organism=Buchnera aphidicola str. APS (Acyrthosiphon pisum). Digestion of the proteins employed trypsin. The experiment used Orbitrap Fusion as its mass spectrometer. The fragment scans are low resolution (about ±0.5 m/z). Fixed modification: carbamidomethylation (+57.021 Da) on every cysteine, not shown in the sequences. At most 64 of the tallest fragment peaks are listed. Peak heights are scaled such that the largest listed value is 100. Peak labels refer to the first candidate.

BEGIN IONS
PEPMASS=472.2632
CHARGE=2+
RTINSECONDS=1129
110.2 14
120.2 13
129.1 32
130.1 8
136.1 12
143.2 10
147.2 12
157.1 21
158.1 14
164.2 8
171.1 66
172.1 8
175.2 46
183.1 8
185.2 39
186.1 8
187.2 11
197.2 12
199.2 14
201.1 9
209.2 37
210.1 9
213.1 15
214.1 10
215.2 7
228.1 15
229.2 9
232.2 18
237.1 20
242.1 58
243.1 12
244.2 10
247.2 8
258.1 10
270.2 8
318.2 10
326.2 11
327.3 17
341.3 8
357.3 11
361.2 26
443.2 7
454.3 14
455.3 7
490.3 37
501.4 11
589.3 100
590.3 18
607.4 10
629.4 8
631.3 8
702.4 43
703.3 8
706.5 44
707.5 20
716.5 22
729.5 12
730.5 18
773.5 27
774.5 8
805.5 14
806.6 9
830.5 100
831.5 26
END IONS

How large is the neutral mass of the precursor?
The m/z less the proton mass (1.00728), all multiplied by 2, is 942.512 Da.

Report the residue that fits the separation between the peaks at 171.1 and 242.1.
The two peaks differ by 71.0; this matches alanine (A), residue mass 71.0.

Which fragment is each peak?
175.2 = y1; 232.2 = y2; 361.2 = y3; 490.3 = y4; 589.3 = y5; 702.4 = y6; 773.5 = y7; 830.5 = y8; 171.1 = b2; 242.1 = b3; 454.3 = b5; 157.1 = y1-H2O; 143.2 = a2; 327.3 = a4; 590.3 = y5 iso1; 703.3 = y6 iso1; 774.5 = y7 iso1; 831.5 = y8 iso1

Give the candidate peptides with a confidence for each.
- IGAIVEEGR (confidence 99%)